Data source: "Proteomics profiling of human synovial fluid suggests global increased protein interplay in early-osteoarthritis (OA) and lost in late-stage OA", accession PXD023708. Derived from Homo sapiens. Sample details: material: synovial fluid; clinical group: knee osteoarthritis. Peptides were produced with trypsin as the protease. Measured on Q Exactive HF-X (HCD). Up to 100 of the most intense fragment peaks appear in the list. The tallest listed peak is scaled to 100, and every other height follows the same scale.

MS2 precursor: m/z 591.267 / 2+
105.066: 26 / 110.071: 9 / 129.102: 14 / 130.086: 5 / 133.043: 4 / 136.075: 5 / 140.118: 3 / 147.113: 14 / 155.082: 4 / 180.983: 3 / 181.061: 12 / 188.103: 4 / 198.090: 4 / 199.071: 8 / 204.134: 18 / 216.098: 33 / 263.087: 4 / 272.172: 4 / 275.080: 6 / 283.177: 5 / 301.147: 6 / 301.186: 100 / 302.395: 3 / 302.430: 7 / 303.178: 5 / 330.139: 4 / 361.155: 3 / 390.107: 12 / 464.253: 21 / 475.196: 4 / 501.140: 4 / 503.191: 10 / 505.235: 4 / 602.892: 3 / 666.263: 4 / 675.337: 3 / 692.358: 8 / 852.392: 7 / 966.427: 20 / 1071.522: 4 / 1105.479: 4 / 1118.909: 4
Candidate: SQNC(cam)DIYPGK - 0.99
Calculated monoisotopic mass: 1180.5183 Da
Bond coverage: 7 of 9
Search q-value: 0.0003
Protein: Kininogen-1 (KNG1, P01042)
Residues: 245-254
Taxon: Homo sapiens
Peptide ends: one end was not made by the enzyme
Order not shown by the fragments: S1-Q2, D5-I6
Annotation: 147.113 = y1; 204.134 = y2; 301.186 = y3; 464.253 = y4; 692.358 = y6; 852.392 = y7; 966.427 = y8; 216.098 = b2; 330.139 = b3; 129.102 = y1-H2O; 130.086 = y1-NH3; 283.177 = y3-H2O; 675.337 = y6-NH3; 198.090 = b2-H2O; 199.071 = b2-NH3; 188.103 = a2; 155.082 = int(PG); 275.080 = int(NC(cam)); 390.107 = int(NC(cam)D); 503.191 = int(NC(cam)DI); 133.043 = imm C(cam); 136.075 = imm Y